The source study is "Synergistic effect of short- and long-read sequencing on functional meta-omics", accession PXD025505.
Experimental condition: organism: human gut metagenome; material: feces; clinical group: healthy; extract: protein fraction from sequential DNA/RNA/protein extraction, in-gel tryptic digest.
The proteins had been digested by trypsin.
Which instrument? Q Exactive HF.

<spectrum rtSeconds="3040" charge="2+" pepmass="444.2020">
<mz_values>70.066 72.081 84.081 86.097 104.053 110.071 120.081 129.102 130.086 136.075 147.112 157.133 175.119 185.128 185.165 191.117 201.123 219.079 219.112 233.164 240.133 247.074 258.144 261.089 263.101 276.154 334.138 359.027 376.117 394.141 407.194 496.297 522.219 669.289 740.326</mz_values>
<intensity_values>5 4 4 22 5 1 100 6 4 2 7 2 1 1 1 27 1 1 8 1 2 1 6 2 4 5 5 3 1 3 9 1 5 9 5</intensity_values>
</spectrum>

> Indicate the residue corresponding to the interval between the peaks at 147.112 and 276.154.
The two peaks differ by 129.042; this matches glutamate (E), residue mass 129.043.

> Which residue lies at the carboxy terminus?
Lysine (K).

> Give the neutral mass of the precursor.
Using (m/z − 1.00728) × 2, the mass is 886.389 Da.

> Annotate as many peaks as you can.
147.112 → y1
276.154 → y2
407.194 → y3
522.219 → y4
669.289 → y5
740.326 → y6
219.112 → b2
129.102 → y1-H2O
130.086 → y1-NH3
258.144 → y2-H2O
191.117 → a2
219.079 → int DM-CO
247.074 → int DM
261.089 → int ME
263.101 → int FD
334.138 → int AFD
376.117 → int DME
394.141 → int FDM
84.081 → imm(K-NH3)
104.053 → imm(M)
120.081 → imm(F)

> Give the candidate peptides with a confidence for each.
  FAFDMEK | 99%

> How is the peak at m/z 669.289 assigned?
What appears at m/z 669.289 is y5, namely the last 5 residues (FDMEK), charge 1+.

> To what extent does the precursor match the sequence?
A theoretical m/z of 444.2020 puts the error at 0.0 ppm.

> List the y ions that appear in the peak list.
y1, y2, y3, y4, y5 and y6.